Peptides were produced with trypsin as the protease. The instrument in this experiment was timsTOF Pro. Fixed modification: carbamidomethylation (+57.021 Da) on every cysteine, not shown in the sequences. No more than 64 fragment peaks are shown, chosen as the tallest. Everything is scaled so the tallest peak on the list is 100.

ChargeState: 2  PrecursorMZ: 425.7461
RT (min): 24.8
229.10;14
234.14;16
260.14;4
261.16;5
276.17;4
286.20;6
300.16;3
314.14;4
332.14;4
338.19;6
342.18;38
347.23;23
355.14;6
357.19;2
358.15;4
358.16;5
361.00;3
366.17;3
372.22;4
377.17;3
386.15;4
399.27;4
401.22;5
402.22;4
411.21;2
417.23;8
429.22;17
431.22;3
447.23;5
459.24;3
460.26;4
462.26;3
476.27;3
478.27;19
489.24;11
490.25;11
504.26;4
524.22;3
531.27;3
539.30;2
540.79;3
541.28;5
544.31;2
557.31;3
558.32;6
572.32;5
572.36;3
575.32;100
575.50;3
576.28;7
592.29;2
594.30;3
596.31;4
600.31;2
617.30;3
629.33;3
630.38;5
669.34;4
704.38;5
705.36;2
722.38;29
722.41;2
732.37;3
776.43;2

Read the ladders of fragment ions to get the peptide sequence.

Converting the precursor at m/z 425.7461 (2+) to neutral mass gives 849.478 Da.

y ladder from the C-terminus, baseline water + proton = 19.018:
y2 234.14: +215.12 = a gap, perhaps K + S
y3 347.23: +113.09 = L/I
y4 478.27: +131.04 = M
y5 575.32: +97.05 = P
y6 722.38: +147.06 = F
Step from the final y ion to the whole peptide (MH+): 128.10 = K

Stepping through the b ions from the N-terminus, beginning from a proton (1.007):
b2 276.17: +275.16 = a gap, perhaps F + K
b4 504.26: +228.09 = a gap, perhaps M + P, or N + N
b6 704.38: +200.12 = a gap, perhaps L/I + S, or T + V
What is left from the last b ion to MH+ less water: 128.09 = K

From b 704.38, y 234.14 and the neutral mass: 87.03 = S

KFPMLSK is the matched peptide, and its calculated mass is 849.478 Da. The steps do not tell L from I, so the letters chosen there are not shown by the ladders.

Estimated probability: 99%
Identified fragments: 234.14 [y2], 347.23 [y3], 478.27 [y4], 575.32 [y5], 722.38 [y6], 276.17 [b2], 504.26 [b4], 704.38 [b6], 460.26 [y4-H2O], 557.31 [y5-H2O], 705.36 [y6-NH3], 600.31 [b5-NH3], 476.27 [a4], 417.23 [parent-NH3^2+], 342.18 [int(PML)]